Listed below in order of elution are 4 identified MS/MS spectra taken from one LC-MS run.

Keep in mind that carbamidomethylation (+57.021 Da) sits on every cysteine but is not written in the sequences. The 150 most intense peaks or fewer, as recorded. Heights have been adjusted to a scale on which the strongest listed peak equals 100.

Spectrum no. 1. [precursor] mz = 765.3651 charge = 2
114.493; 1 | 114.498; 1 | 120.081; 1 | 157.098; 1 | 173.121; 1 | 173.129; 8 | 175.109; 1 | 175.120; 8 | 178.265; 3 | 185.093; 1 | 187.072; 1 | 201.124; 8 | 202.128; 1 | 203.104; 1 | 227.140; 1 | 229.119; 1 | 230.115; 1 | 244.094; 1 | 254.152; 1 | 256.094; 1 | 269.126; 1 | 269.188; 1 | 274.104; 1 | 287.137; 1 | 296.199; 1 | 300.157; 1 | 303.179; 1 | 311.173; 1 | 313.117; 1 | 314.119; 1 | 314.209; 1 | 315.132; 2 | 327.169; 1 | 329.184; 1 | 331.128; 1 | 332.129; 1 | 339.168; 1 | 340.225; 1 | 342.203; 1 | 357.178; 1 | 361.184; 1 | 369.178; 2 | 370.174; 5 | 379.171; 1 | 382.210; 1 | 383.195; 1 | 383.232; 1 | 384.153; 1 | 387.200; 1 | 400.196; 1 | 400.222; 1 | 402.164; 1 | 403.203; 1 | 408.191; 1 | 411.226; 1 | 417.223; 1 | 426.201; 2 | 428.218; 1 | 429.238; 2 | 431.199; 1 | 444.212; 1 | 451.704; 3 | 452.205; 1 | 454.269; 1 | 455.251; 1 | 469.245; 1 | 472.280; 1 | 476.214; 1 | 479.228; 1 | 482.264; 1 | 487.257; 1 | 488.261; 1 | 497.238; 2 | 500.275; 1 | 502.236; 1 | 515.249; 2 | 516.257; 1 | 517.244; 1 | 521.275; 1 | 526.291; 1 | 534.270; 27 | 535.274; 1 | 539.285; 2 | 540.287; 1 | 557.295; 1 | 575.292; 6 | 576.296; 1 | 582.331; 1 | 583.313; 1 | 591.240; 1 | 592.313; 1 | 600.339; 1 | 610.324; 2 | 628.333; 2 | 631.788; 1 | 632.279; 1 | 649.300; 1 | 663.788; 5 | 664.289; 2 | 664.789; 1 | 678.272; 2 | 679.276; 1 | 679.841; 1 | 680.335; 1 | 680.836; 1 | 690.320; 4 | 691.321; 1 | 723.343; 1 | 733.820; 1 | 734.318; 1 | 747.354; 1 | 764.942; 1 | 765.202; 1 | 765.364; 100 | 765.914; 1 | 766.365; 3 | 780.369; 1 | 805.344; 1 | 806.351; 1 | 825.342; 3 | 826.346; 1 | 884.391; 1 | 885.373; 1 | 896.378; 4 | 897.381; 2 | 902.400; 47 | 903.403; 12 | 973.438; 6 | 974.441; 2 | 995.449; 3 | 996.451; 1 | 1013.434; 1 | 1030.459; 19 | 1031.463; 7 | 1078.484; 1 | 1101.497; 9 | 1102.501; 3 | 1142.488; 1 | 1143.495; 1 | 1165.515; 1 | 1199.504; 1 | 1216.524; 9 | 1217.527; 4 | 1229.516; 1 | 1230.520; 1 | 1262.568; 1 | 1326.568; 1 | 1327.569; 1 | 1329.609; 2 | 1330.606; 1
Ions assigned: a2+ = 173.129 | y1+ = 175.120 | int(DA) = 187.072 | b2+ = 201.124 | b2+ isotope = 202.128 | int(LD) = 229.119 | int(DAG) = 244.094 | int(DSA-H2O) = 256.094 | int(DSA) = 274.104 | b3-H2O+ = 296.199 | int(LDA) = 300.157 | y2+ = 303.179 | b3+ = 314.209 | int(DAGA) = 315.132 | int(LLD) = 342.203 | int(LDAG) = 357.178 | y3-NH3+ = 400.196 | b4-H2O+ = 411.226 | y3+ = 417.223 | b4+ = 429.238 | y8++ = 451.704 | y8++ isotope = 452.205 | a5+ = 472.280 | b5-H2O+ = 482.264 | y4+ = 488.261 | b5+ = 500.275 | b6-H2O+ = 539.285 | b6-H2O+ isotope = 540.287 | b6+ = 557.295 | y5+ = 575.292 | y5+ isotope = 576.296 | a7+ = 600.339 | b7-H2O+ = 610.324 | b7+ = 628.333 | y6+ = 690.320 | y6+ isotope = 691.321 | precursor++ = 765.364 | y7+ = 805.344 | y7+ isotope = 806.351 | y8-H2O+ = 884.391 | y8-NH3+ = 885.373 | y8+ = 902.400 | y8+ isotope = 903.403 | y9+ = 973.438 | y9+ isotope = 974.441 | y10-NH3+ = 1013.434 | y10+ = 1030.459 | y10+ isotope = 1031.463 | y11+ = 1101.497 | y11+ isotope = 1102.501 | y12-NH3+ = 1199.504 | y12+ = 1216.524 | y12+ isotope = 1217.527 | y13+ = 1329.609 | y13+ isotope = 1330.606
Possible peptides:
1) SLLDAGAPDDSANQR - secure, 99%
Precursor mass error: +2.5 ppm; Bond coverage: 13 of 14; Protein: Glycine--tRNA ligase alpha subunit (glyQ, Q2KBU4); Observed mass: 1528.716 Da

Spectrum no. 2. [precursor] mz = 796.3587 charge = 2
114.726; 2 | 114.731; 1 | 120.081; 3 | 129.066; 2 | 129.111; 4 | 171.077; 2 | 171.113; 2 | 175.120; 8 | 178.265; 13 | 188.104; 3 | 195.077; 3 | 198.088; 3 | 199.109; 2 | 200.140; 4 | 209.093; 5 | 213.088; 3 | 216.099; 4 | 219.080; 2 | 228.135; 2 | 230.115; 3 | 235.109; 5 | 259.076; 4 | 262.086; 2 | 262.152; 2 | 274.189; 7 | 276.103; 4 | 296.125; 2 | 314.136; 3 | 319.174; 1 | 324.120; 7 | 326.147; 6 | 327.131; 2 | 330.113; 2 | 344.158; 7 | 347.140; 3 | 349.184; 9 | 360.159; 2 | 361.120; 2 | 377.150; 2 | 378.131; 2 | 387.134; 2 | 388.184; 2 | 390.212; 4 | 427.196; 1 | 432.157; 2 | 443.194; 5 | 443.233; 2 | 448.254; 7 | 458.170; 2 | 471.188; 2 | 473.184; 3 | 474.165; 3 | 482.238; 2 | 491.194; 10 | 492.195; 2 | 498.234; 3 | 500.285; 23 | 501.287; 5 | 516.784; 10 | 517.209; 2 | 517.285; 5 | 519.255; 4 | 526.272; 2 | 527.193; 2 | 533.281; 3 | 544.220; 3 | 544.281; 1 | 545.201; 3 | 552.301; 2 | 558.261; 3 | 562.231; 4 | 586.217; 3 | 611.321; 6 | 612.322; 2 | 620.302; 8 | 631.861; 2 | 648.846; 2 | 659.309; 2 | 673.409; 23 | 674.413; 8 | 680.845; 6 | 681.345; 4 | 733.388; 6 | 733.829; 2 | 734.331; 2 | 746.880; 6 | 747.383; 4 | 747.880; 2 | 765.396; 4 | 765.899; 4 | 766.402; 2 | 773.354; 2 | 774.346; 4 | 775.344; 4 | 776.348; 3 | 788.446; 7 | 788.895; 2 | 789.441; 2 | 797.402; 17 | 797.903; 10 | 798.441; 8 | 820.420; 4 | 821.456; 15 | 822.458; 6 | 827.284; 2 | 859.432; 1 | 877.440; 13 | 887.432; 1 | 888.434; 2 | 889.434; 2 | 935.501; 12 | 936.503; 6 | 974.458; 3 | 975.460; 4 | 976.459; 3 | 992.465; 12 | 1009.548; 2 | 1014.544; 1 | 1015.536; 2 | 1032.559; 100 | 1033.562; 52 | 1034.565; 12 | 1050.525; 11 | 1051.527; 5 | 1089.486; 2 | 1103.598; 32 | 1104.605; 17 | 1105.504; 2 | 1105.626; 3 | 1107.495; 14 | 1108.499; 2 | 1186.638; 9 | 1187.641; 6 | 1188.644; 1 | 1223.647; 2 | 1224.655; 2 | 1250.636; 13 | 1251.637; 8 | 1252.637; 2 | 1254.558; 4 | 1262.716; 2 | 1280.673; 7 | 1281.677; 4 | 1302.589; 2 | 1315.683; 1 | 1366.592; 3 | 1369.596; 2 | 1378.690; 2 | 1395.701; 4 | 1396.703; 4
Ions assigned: y1+ = 175.120 | a2+ = 200.140 | b2+ = 228.135 | y2+ = 262.152 | y3+ = 319.174 | y4+ = 482.238 | y6+ = 774.346 | y7+ = 887.432 | y8+ = 974.458 | y8+ isotope = 975.460 | y8+ 2nd isotope = 976.459
Possible peptides:
1) NLNM(ox)ESIYEYGSR - probable, 90%
Precursor mass error: +2.8 ppm; Bond coverage: 8 of 12; Protein: Chitooligosaccharide deacetylase (RHE_CH03142, Q2K5H8); Observed mass: 1590.703 Da

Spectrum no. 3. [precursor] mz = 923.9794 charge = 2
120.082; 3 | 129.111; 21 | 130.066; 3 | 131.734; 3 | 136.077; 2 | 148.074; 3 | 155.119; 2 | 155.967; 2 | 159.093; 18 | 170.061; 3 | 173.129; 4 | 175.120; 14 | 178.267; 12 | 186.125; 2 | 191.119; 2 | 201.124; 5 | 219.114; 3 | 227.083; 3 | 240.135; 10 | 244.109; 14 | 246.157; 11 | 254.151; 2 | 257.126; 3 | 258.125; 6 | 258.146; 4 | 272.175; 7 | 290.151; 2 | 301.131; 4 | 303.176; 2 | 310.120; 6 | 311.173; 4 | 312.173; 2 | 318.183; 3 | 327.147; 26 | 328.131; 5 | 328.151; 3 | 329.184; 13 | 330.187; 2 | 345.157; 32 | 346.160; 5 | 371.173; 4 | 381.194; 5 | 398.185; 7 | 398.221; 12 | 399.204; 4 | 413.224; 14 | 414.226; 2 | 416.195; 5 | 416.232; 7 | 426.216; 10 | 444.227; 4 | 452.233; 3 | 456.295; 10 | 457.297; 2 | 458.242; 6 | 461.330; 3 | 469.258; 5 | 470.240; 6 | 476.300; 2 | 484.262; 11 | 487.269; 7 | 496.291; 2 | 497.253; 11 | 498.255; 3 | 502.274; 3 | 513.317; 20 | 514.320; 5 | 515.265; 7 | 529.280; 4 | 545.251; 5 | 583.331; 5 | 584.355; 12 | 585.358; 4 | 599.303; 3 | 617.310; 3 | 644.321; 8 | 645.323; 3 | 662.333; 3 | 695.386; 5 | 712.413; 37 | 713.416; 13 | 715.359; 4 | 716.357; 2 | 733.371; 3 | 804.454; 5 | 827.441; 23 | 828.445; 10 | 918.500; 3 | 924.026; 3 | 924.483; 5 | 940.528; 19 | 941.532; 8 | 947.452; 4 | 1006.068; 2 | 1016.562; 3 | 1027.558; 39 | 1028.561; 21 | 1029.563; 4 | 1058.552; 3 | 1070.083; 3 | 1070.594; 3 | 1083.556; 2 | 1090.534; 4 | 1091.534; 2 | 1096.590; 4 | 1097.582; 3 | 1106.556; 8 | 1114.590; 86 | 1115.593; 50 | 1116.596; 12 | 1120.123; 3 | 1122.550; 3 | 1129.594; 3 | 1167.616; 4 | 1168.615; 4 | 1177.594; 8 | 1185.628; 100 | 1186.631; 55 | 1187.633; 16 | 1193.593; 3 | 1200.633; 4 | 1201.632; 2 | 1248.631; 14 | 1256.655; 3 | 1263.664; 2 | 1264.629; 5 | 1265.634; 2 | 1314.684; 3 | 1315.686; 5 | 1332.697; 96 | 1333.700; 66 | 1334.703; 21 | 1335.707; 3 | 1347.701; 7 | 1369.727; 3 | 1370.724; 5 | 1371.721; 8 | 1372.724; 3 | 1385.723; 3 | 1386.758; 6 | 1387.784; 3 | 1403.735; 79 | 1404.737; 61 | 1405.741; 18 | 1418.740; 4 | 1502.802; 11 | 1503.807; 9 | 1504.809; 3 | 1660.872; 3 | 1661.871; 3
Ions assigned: imm F = 120.082 | imm W = 159.093 | int(TV-CO) = 173.129 | y1+ = 175.120 | int(AF-CO) = 191.119 | int(TV) = 201.124 | int(AF) = 219.114 | int(GTV-H2O) = 240.135 | b2+ = 244.109 | y2+ = 246.157 | int(QAG) = 257.126 | int(GTV) = 258.146 | int(AFA) = 290.151 | int(VAF) = 318.183 | b3-H2O+ = 327.147 | b3-H2O+ isotope = 328.151 | int(GTVA) = 329.184 | int(GTVA) isotope = 330.187 | b3+ = 345.157 | b3+ isotope = 346.160 | a4+ = 416.232 | b4-H2O+ = 426.216 | b4+ = 444.227 | y4+ = 456.295 | y4+ isotope = 457.297 | a5+ = 487.269 | y5-NH3+ = 496.291 | b5-H2O+ = 497.253 | b5-H2O+ isotope = 498.255 | y5+ = 513.317 | y5+ isotope = 514.320 | b5+ = 515.265 | y6+ = 584.355 | y6+ isotope = 585.358 | b6-H2O+ = 644.321 | b6-H2O+ isotope = 645.323 | b6+ = 662.333 | y7-NH3+ = 695.386 | y7+ = 712.413 | y7+ isotope = 713.416 | b7-H2O+ = 715.359 | b7-H2O+ isotope = 716.357 | b7+ = 733.371 | y8+ = 827.441 | y8+ isotope = 828.445 | y9+ = 940.528 | y9+ isotope = 941.532 | y10+ = 1027.558 | y10+ isotope = 1028.561 | y10+ 2nd isotope = 1029.563 | y11+ = 1114.590 | y11+ isotope = 1115.593 | y11+ 2nd isotope = 1116.596 | y12-H2O+ = 1167.616 | y12-H2O+ isotope = 1168.615 | y12+ = 1185.628 | y12+ isotope = 1186.631 | y12+ 2nd isotope = 1187.633 | y13-H2O+ = 1314.684 | y13-H2O+ isotope = 1315.686 | y13+ = 1332.697 | y13+ isotope = 1333.700 | y13+ 2nd isotope = 1334.703 | y13+ 3rd isotope = 1335.707 | y14-H2O+ = 1385.723 | y14+ = 1403.735 | y14+ isotope = 1404.737 | y14+ 2nd isotope = 1405.741 | y15+ = 1502.802 | y15+ isotope = 1503.807 | y15+ 2nd isotope = 1504.809 | y17+ = 1660.872 | y17+ isotope = 1661.871
Possible peptides:
1) WGTVAFASSLDQAGPIAR - secure, 99%
Precursor mass error: +3.7 ppm; Bond coverage: 16 of 17; Protein: Glutamyl-tRNA(Gln) amidotransferase subunit A (gatA, Q2K939); Observed mass: 1845.944 Da

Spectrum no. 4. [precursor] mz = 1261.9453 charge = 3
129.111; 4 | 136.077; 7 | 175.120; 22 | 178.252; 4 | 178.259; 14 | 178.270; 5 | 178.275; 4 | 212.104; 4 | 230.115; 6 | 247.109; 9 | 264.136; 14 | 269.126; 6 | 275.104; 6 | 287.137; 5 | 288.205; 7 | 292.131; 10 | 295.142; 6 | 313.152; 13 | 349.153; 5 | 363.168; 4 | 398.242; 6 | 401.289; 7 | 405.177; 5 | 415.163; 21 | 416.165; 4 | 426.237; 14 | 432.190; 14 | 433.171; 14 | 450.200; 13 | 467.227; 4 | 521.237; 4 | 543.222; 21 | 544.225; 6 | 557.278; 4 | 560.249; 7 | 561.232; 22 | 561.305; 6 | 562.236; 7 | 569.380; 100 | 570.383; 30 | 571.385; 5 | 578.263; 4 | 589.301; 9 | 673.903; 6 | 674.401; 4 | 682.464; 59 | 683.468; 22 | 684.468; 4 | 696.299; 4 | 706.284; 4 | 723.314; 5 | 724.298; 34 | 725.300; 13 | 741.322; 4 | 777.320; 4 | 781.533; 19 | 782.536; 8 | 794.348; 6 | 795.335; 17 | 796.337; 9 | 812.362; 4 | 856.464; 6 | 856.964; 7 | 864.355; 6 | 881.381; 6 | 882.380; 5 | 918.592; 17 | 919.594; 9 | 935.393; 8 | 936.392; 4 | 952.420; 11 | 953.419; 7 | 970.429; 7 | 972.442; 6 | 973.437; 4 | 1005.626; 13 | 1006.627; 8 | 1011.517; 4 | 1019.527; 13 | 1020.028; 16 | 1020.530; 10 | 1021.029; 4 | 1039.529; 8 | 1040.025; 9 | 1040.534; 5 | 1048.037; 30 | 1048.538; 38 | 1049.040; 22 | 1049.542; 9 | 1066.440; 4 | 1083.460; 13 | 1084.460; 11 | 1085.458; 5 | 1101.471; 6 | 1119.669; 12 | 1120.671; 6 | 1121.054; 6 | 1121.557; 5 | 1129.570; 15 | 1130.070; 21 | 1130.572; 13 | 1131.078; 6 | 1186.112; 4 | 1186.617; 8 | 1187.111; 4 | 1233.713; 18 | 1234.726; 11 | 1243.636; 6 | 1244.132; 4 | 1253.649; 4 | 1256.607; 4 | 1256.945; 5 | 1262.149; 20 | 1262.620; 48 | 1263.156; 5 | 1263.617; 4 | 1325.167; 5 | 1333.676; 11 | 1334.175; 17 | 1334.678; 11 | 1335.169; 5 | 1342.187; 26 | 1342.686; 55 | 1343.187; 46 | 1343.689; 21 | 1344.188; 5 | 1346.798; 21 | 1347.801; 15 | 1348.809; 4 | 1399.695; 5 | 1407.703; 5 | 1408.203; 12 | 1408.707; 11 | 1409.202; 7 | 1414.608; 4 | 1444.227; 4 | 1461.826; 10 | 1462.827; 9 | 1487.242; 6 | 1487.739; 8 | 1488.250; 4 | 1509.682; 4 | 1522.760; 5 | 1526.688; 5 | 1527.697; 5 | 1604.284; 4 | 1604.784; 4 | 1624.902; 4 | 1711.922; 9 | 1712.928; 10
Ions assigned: imm Y = 136.077 | y1+ = 175.120 | int(PN) = 212.104 | int(TQ) = 230.115 | a2+ = 264.136 | int(GPN) = 269.126 | b2-NH3+ = 275.104 | int(GTQ) = 287.137 | y2+ = 288.205 | b2+ = 292.131 | int(PTN-H2O) = 295.142 | int(PTN) = 313.152 | b3+ = 349.153 | int(QYA) = 363.168 | y3+ = 401.289 | int(PTNL) = 426.237 | b4-H2O+ = 432.190 | b4-NH3+ = 433.171 | b4+ = 450.200 | b5-H2O+ = 560.249 | b5-NH3+ = 561.232 | b5-NH3+ isotope = 562.236 | y5+ = 569.380 | y5+ isotope = 570.383 | y5+ 2nd isotope = 571.385 | b5+ = 578.263 | int(PTNLY) = 589.301 | y12++ = 673.903 | y12++ isotope = 674.401 | y6+ = 682.464 | y6+ isotope = 683.468 | y6+ 2nd isotope = 684.468 | b6-H2O+ = 723.314 | b6-NH3+ = 724.298 | b6-NH3+ isotope = 725.300 | b6+ = 741.322 | y7+ = 781.533 | y7+ isotope = 782.536 | b7-H2O+ = 794.348 | b7-NH3+ = 795.335 | b7-NH3+ isotope = 796.337 | b7+ = 812.362 | y15++ = 856.464 | y15++ isotope = 856.964 | b8-H2O+ = 881.381 | b8-H2O+ isotope = 882.380 | y8+ = 918.592 | y8+ isotope = 919.594 | b9-H2O+ = 952.420 | b9-H2O+ isotope = 953.419 | b9+ = 970.429 | y9+ = 1005.626 | y9+ isotope = 1006.627 | y18++ = 1019.527 | y18++ isotope = 1020.028 | y18++ 2nd isotope = 1020.530 | y18++ 3rd isotope = 1021.029 | y19-NH3++ = 1039.529 | y19-NH3++ isotope = 1040.025 | y19-NH3++ 2nd isotope = 1040.534 | y19++ = 1048.037 | y19++ isotope = 1048.538 | y19++ 2nd isotope = 1049.040 | y19++ 3rd isotope = 1049.542 | b10-H2O+ = 1083.460 | b10-H2O+ isotope = 1084.460 | b10-H2O+ 2nd isotope = 1085.458 | b10+ = 1101.471 | y10+ = 1119.669 | y10+ isotope = 1120.671 | y20-NH3++ = 1121.054 | y20-NH3++ isotope = 1121.557 | y20++ = 1129.570 | y20++ isotope = 1130.070 | y20++ 2nd isotope = 1130.572 | y20++ 3rd isotope = 1131.078 | y21++ = 1186.112 | y21++ isotope = 1186.617 | y21++ 2nd isotope = 1187.111 | y11+ = 1233.713 | y11+ isotope = 1234.726 | y24-NH3++ = 1333.676 | y24-NH3++ isotope = 1334.175 | y24-NH3++ 2nd isotope = 1334.678 | y24-NH3++ 3rd isotope = 1335.169 | y24++ = 1342.187 | y24++ isotope = 1342.686 | y24++ 2nd isotope = 1343.187 | y24++ 3rd isotope = 1343.689 | y12+ = 1346.798 | y12+ isotope = 1347.801 | y12+ 2nd isotope = 1348.809 | y25++ = 1407.703 | y25++ isotope = 1408.203 | y25++ 2nd isotope = 1408.707 | y25++ 3rd isotope = 1409.202 | y13+ = 1461.826 | y13+ isotope = 1462.827 | b14-NH3+ = 1509.682 | y14+ = 1624.902 | y15+ = 1711.922 | y15+ isotope = 1712.928
Possible peptides:
1) QYGTQYASAMPTNLYGPNDSYDLNNSHVLPALIR - secure, 99%
Precursor mass error: +3.7 ppm; Bond coverage: 26 of 33; Protein: GDP-L-fucose synthase (nolK, Q2KC59); Observed mass: 3782.814 Da

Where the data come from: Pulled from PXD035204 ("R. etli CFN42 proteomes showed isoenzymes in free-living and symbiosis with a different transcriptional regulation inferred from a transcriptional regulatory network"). Sample source (organism): Rhizobium etli CFN 42. Sample conditions: strain: CFN42; material: bacteroids from root nodules; setting: symbiosis with Phaseolus vulgaris; time: 18 days post-inoculation. Proteins were subjected to digestion with trypsin. The fragmentation method was HCD, and the measurements were made on LTQ.